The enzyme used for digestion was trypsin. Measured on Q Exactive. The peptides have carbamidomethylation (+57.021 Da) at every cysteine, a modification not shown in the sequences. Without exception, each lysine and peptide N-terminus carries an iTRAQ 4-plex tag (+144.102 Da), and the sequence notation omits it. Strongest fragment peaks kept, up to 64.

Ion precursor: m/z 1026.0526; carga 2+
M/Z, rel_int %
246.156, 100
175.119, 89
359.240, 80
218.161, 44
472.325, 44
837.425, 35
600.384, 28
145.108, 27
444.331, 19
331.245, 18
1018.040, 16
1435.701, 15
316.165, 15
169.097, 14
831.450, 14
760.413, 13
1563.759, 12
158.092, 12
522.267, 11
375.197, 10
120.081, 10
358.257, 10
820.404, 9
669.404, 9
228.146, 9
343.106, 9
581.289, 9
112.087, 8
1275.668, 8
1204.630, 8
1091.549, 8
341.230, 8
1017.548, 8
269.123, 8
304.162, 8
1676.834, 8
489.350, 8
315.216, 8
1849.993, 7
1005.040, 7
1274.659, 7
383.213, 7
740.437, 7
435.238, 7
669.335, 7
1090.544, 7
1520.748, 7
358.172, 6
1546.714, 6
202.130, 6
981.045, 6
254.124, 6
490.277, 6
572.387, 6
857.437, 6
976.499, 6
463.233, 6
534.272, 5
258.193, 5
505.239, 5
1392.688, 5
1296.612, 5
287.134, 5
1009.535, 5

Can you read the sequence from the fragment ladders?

The precursor m/z of 1026.0526 at charge 2+ translates to a neutral mass of 2050.091 Da.

y-ion series, C-terminus onward, starting at 19.018 (water plus a proton):
y1 175.119: +156.101 = R
y2 304.162: +129.043 = E
y3 375.197: +71.035 = A
y4 522.267: +147.070 = F
y5 669.335: +147.068 = F
y7 837.425: +168.090 = a gap that fits A + P (order open)
Last y ion to MH+: 1213.67 = a gap, not read here

Take a proton (1.007) as the start and read the b series from the N-terminus:
b1 246.156: +245.149 = T with the terminal +144.10
b2 359.240: +113.084 = L/I
b3 472.325: +113.085 = L/I
b4 600.384: +128.059 = Q
b5 760.413: +160.029 = C(+57.02)
b6 831.450: +71.037 = A

Given the precursor mass, the b ion at 831.450 and the y ion at 837.425 break bonds that are 383.23 apart: a gap, not read here

Partial sequence: TLLQCA<gap 383.23><gap 168.090>FFAER. Leu and Ile weigh the same, so both are written L.

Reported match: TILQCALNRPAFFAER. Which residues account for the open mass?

383.23 = LNR (calculated 383.228)
168.090 = PA (calculated 168.090)
Its calculated mass is 2050.090 Da, and the precursor gives 2050.091.

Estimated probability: 0.99
Ion assignments: 112.087 (imm(R-17)); 120.081 (imm(F)); 145.108 (cleaved tag); 158.092 (y1-17); 169.097 (int. PA); 175.119 (y1); 218.161 (a1); 246.156 (b1); 287.134 (y2-17); 304.162 (y2); 316.165 (int. PAF); 331.245 (a2); 341.230 (b2-18); 358.172 (y3-17); 359.240 (b2); 375.197 (y3); 444.331 (a3); 463.233 (int. PAFF); 472.325 (b3); 505.239 (y4-17); 522.267 (y4); 534.272 (int. PAFFA); 572.387 (a4); 600.384 (b4); 669.335 (y5); 760.413 (b5); 820.404 (y7-17); 831.450 (b6); 837.425 (y7); 976.499 (y8-17); 1017.548 (precursor-17(2+)); 1090.544 (y9-17); 1091.549 (y9-17 iso1); 1274.659 (y11-17); 1275.668 (y11-17 iso1)